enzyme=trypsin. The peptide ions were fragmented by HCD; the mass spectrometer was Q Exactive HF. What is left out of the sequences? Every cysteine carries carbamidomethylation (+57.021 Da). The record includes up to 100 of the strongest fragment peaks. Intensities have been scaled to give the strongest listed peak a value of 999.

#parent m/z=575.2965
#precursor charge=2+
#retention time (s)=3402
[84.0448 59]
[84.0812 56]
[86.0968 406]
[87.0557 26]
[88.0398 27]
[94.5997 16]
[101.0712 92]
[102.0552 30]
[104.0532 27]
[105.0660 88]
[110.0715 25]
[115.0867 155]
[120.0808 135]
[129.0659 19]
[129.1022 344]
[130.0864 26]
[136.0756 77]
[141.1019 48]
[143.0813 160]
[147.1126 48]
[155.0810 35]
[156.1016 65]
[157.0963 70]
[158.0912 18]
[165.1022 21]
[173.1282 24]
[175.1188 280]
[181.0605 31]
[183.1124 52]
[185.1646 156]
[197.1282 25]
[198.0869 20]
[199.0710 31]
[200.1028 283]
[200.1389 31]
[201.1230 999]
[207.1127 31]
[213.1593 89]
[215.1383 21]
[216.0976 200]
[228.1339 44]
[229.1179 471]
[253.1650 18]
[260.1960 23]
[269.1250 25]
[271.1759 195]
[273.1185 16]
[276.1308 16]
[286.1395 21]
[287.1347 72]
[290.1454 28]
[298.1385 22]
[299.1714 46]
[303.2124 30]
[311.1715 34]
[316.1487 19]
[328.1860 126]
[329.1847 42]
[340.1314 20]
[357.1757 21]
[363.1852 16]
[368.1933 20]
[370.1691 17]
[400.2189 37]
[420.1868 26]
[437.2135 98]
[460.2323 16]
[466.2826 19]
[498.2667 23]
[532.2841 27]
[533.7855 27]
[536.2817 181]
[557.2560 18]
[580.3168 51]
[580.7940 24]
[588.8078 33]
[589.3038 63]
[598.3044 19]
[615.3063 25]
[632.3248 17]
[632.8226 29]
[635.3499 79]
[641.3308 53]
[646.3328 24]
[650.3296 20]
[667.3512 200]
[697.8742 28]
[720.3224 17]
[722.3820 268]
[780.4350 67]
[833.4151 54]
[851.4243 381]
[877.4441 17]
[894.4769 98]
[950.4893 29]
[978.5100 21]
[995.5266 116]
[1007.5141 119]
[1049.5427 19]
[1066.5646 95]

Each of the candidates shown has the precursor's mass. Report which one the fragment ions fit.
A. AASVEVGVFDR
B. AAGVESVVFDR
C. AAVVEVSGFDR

Best fit: B

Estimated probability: 0.99
Annotation:
84.0448 imm(E-H2O)
88.0398 imm(D)
102.0552 imm(E)
115.0867 a2
120.0808 imm(F)
143.0813 b2
158.0912 y1-NH3
175.1188 y1
200.1028 b3
228.1339 int(AGV)
271.1759 a4
273.1185 y2-NH3
286.1395 int(GVE)
290.1454 y2
298.1385 int(VES-H2O)
299.1714 b4
316.1487 int(VES)
357.1757 int(AGVE)
420.1868 y3-NH3
437.2135 y3
536.2817 y4
635.3499 y5
722.3820 y6
833.4151 y7-H2O
851.4243 y7
950.4893 y8
1007.5141 y9